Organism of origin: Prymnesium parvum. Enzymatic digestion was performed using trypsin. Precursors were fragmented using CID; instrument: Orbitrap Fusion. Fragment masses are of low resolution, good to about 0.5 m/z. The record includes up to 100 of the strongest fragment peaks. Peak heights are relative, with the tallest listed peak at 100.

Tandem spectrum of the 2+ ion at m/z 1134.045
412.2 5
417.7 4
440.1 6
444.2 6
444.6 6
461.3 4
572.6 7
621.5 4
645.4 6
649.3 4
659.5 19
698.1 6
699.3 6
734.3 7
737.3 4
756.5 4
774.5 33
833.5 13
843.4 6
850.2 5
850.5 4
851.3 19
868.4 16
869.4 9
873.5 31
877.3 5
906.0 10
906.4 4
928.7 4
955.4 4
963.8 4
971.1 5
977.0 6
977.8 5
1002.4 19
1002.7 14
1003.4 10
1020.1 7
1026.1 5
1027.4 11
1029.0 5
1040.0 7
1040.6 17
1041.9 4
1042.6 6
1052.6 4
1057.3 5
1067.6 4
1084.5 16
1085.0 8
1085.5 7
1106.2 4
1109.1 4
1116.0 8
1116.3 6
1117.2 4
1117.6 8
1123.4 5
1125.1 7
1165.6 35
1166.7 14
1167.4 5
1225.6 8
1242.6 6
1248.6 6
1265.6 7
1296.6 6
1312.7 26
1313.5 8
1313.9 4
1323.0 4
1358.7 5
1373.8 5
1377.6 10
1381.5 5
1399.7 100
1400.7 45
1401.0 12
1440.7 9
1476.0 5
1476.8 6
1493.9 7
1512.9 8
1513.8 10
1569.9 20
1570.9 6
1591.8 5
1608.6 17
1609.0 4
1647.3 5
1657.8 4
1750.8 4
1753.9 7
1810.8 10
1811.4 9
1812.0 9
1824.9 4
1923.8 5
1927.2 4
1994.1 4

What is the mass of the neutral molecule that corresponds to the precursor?
2266.075 Da, from (m/z − 1.00728) × 2.

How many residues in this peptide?
The peptide is 22 residues long.

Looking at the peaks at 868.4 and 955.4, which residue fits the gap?
The spacing of 87.0 matches serine (S), whose residue mass is 87.0.

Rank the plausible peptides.
VNGADGPSGISFYEVDSQGLVR 0.99

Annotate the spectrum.
ion	m/z
y12	1399.7
y12 13C	1400.7
y10	1165.6
y7	774.5
y8	873.5
y11	1312.7
y14	1569.9
y9	1002.4
y6	659.5
b10-NH3	851.3
b16	1608.6
b12-H2O or y21++	1084.5
b10	868.4
y10 13C	1166.7
y20++	1027.4
b14-NH3	1377.6
y17++	906.0
y17	1810.8
b10 13C	869.4
y13	1512.9
y16	1753.9
precursor-H2O++	1125.1
b13	1265.6
b15	1493.9
y4	444.2
b13-NH3	1248.6
y14 13C	1570.9
b15-NH3	1476.8
b5-NH3	440.1
b16-NH3	1591.8
b9-H2O	737.3
b10-H2O	850.5
b20	1994.1
b11	955.4

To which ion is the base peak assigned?
mz=1399.7; ion=y12; description=the last 12 residues (SFYEVDSQGLVR), charge 1+

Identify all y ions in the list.
y4, y6, y7, y8, y9, y10, y11, y12, y13, y14, y16, y17 and y20.

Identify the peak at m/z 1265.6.
The peak at m/z 1265.6 is assigned to b13, which represents the first 13 residues (VNGADGPSGISFY), charge 1+.

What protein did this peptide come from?
SnoaL-like domain-containing protein (AB1Y20_008297, A0AB34ITS8), residues 496 to 517.